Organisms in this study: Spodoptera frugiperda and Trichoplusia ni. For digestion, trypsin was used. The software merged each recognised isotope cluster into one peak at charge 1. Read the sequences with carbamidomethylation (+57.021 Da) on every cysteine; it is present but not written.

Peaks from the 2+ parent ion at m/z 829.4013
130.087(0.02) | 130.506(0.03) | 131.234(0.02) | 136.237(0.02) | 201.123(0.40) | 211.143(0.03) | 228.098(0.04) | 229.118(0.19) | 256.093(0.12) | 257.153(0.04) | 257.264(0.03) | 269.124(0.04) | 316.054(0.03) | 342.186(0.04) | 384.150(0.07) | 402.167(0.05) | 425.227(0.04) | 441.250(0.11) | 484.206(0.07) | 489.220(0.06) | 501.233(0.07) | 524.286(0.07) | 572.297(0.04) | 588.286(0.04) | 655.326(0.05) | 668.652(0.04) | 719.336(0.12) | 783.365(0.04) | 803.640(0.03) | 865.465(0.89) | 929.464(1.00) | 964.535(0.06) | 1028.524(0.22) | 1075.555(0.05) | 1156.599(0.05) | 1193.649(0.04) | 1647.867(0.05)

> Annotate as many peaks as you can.
y3 +FFK 441.250
y4 +M[Oxidation] 588.286
y7 +PIM 929.464
y8 +V 1028.524
y9 +Q 1156.599
b2 +DI 229.118
y1-NH3 130.087
y4-CH4SO 524.286
y5-CH4SO 655.326
y7-CH4SO 865.465
y8-CH4SO 964.535
b5-H2O 484.206
a2 201.123
PI internal 211.143
PIM internal 342.186
PIMM[Oxidation] internal 489.220

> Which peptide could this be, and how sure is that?
DIDGTQVPIMM[Oxidation]FFK
Confidence in the match: 85%
Close rivals: DIDGTQVPIM[Oxidation]MFFK 15%

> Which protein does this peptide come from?
Translationally-controlled tumor protein homolog (LOC113493123, A0A7E5VEQ7, Trichoplusia ni), residues 151 to 164; the same sequence is also encoded elsewhere (other genes: 2).

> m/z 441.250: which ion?
Assignment for m/z 441.250: y3, i.e. the last 3 residues (FFK), charge 1+.

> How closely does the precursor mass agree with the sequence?
Error -0.7 ppm vs. calculated m/z 829.4019.